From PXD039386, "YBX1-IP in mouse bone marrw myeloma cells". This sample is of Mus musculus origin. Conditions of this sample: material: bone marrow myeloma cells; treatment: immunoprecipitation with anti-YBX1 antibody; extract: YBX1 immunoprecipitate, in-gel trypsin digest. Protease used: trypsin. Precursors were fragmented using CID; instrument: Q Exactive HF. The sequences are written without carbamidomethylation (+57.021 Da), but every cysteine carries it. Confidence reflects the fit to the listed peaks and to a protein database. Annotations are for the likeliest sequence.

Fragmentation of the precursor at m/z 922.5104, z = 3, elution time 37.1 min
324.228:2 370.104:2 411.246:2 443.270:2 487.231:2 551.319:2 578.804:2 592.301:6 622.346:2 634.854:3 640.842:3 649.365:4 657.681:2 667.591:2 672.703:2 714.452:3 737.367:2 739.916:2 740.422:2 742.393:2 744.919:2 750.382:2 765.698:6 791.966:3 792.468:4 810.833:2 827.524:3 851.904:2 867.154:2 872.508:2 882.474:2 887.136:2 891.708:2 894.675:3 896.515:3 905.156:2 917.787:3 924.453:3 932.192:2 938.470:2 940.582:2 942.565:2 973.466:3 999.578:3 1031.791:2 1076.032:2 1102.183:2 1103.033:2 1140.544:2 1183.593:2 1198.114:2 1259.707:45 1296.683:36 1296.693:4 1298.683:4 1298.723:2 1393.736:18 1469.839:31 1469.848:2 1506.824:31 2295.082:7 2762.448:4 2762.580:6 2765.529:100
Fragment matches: 2765.53 is prec; 1259.71 is y11; 1296.68 is b11; 1506.82 is b13; 1469.84 is y13; 1393.74 is b12; 592.30 is b10^2; 792.47 is y14^2 isotope; 827.52 is y7; 714.45 is y6; 999.58 is y9; 791.97 is y14^2; 973.47 is b8; 942.57 is y8; 324.23 is internal-PLL; 1183.59 is b10; 487.23 is b8^2; 744.92 is b13-H2O^2
First choice: YTHHPLHSPLLPLPYGDINLNLLK - 0.90
Theoretical neutral mass: 2764.5065 Da
Bonds covered: 9 of 23
Species: Mus musculus
Order not fixed by the main ion series: Y1-S8, P9-L10, P14-Y15, N19-K24